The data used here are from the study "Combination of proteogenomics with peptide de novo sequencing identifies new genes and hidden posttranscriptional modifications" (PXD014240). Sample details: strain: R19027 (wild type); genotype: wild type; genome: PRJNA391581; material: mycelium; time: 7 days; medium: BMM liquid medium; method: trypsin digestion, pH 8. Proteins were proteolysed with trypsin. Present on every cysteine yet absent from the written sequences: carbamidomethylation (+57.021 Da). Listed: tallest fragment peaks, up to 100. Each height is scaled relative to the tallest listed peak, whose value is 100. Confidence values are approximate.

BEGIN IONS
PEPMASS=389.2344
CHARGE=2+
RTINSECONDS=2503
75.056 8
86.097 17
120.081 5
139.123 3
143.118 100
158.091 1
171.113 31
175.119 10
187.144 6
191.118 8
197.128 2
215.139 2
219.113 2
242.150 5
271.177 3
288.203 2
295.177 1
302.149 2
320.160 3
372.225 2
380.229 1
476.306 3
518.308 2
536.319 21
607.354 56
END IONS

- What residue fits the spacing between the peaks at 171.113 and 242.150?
  gap=71.037; residue=alanine (A); residue mass=71.037

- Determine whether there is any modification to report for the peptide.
  No, nothing to report.

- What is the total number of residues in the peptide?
  7 amino acid residues.

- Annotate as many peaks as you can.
  175.119 [y_1 +R], 288.203 [y_2 +I], 536.319 [y_4 +FT], 607.354 [y_5 +A], 171.113 [b_2 +GI], 242.150 [b_3 +A], 158.091 [y_1-NH3], 271.177 [y_2-NH3], 372.225 [y_3-NH3], 518.308 [y_4-H2O], 295.177 [y_5-H2O++], 143.118 [a_2], 380.229 [p-H2O++], 187.144 [int. TI-CO], 191.118 [int. AF-CO], 197.128 [int. TI-H2O], 215.139 [int. TI], 219.113 [int. AF], 302.149 [int. AFT-H2O], 320.160 [int. AFT], 86.097 [L/I immonium], 120.081 [F immonium]

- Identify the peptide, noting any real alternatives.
  #1 GIAFTIR	95%

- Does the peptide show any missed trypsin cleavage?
  Zero.

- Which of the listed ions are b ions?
  b2 and b3.

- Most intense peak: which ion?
  m/z 143.118 = a_2; the first 2 residues (GI), charge 1+, minus CO.